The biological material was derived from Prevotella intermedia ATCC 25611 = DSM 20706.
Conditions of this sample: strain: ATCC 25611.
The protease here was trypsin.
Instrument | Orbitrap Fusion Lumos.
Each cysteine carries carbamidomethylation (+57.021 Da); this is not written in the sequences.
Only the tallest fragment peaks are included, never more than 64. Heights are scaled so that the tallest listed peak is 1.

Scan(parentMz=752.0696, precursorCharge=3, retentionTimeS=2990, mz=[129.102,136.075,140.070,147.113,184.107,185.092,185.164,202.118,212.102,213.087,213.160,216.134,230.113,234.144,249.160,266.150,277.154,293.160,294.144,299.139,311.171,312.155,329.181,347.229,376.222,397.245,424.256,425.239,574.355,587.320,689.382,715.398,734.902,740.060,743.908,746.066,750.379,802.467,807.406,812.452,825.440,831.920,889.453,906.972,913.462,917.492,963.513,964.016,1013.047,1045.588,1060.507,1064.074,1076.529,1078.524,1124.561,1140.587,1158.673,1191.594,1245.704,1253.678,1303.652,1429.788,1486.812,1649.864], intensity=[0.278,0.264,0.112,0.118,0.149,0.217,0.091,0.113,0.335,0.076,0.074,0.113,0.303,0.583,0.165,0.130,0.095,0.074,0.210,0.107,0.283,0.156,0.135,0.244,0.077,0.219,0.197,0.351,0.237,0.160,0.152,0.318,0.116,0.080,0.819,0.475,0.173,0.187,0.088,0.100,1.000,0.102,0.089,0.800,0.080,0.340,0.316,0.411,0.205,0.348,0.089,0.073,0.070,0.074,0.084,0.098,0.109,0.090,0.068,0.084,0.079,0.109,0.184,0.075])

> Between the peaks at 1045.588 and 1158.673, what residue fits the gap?
A difference of 113.085 is observed; it matches leucine or isoleucine (L/I), residue mass 113.084.

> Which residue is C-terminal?
Lysine, K.

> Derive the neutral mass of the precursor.
2253.187 Da. Working: subtract the proton mass 1.00728 from the m/z, then multiply by 3.

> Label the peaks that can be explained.
147.113 → y1 +K
234.144 → y2 +S
347.229 → y3 +L
574.355 → y5 +NL
689.382 → y6 +D
802.467 → y7 +I
917.492 → y8 +D
1045.588 → y9 +K
1158.673 → y10 +L
1245.704 → y11 +S
1429.788 → y13 +PS
715.398 → y13++
1486.812 → y14 +G
743.908 → y14++
1649.864 → y15 +Y
825.440 → y15++
906.972 → y16++ +Y
963.513 → y17++ +L
1013.047 → y18++ +V
230.113 → b2 +QT
329.181 → b3 +V
129.102 → y1-H2O
216.134 → y2-H2O
734.902 → y14-H2O++
212.102 → b2-H2O
213.087 → b2-NH3
311.171 → b3-H2O
312.155 → b3-NH3
424.256 → b4-H2O
425.239 → b4-NH3
587.320 → b5-H2O
750.379 → b6-H2O
807.406 → b7-H2O
1078.524 → b10-H2O
1191.594 → b11-H2O
831.920 → b15-H2O++
202.118 → a2
746.066 → precursor-H2O+++
185.092 → internal PS
185.164 → internal VL-CO
213.160 → internal VL
249.160 → internal LY-CO
277.154 → internal LY
376.222 → internal VLY
136.075 → immonium Y
964.016 → y17++ isotope

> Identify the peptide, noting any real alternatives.
1. QTVLYYGPSSLKDIDNLLSK 0.99

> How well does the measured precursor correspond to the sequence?
Referenced to the computed m/z of 752.0704, the error is -1.0 ppm.

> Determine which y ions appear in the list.
y1, y2, y3, y5, y6, y7, y8, y9, y10, y11, y13, y14, y15, y16, y17 and y18.

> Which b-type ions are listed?
b2 and b3.